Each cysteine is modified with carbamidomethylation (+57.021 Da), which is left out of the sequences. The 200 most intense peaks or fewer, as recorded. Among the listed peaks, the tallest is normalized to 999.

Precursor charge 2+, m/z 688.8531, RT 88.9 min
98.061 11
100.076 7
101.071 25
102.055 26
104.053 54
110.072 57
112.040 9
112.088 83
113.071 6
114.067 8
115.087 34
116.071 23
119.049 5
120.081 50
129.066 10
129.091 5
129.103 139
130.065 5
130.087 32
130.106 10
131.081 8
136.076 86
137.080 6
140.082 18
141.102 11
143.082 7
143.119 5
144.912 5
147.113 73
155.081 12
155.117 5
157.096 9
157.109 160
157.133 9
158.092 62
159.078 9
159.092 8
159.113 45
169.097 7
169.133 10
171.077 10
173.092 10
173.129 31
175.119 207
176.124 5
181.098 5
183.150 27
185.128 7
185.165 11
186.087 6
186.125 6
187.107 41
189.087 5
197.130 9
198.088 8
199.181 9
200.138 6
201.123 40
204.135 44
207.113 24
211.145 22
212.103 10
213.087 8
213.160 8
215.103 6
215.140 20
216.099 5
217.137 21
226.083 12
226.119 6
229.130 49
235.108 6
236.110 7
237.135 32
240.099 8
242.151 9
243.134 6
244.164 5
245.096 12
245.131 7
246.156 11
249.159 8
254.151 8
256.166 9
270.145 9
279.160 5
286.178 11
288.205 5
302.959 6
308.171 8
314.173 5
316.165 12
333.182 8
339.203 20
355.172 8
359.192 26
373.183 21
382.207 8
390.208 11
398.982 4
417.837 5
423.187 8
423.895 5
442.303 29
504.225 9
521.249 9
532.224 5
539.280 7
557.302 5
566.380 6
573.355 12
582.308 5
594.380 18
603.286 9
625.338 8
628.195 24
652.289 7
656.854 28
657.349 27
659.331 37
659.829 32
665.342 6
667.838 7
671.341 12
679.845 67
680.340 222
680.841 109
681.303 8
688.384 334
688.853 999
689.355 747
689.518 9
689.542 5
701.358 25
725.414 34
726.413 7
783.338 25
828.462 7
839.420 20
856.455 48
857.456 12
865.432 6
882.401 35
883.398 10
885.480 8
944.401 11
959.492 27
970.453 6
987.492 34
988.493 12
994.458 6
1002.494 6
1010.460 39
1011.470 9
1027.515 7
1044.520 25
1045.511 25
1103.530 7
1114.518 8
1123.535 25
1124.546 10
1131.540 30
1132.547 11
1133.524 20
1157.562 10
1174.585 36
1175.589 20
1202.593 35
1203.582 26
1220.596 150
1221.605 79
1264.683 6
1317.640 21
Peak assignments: 101.071 = immonium Q; 104.053 = immonium M; 112.088 = immonium R-NH3; 131.081 = internal-SA-CO; 157.109 = y1-H2O+; 158.092 = y1-NH3+; 159.078 = internal-SA; 175.119 = y1+; 176.124 = y1+ 13C; 183.150 = internal-PI-CO; 198.088 = internal-GSA-H2O; 211.145 = internal-PI; 216.099 = internal-GSA; 229.130 = y2-NH3+; 237.135 = b2-NH3+; 242.151 = internal-IQ; 246.156 = y2+; 316.165 = y3-NH3+; 333.182 = y3+; 339.203 = internal-PIQ; 373.183 = y4-NH3+; 390.208 = y4+; 504.225 = y5-NH3+; 521.249 = y5+; 566.380 = a5+; 594.380 = b5+; 652.289 = y6+; 679.845 = p-H2O++; 680.340 = p-NH3++; 680.841 = p-NH3++ 13C; 688.853 = p++; 689.355 = p++ 13C; 725.414 = b6+; 726.413 = b6+ 13C; 783.338 = y7+; 828.462 = a7+; 839.420 = b7-NH3+; 856.455 = b7+; 857.456 = b7+ 13C; 882.401 = y8+; 883.398 = y8+ 13C; 970.453 = b8-NH3+; 987.492 = b8+; 988.493 = b8+ 13C; 1010.460 = y9+; 1011.470 = y9+ 13C; 1044.520 = b9+; 1114.518 = b10-NH3+; 1123.535 = y10+; 1124.546 = y10+ 13C; 1131.540 = b10+; 1132.547 = b10+ 13C; 1174.585 = a11+; 1175.589 = a11+ 13C; 1202.593 = b11+; 1220.596 = y11+; 1221.605 = y11+ 13C
Sequences that fit:
* RPIQVMMMGSAR (confidence 99%)
Elemental formula: C56H101N19O15S3; Theoretical neutral mass: 1375.6887 Da; Protein: Cyclin-dependent kinase inhibitor 2A (CDKN2A, P42771); Residues: 47-58; Organism: Homo sapiens; Residues the ladder does not order: none

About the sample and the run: The sample was sourced from Homo sapiens. Sample conditions: material: cell line; strain: OVCAR3. The peptides come from proteins digested with trypsin. Fragmentation method: HCD.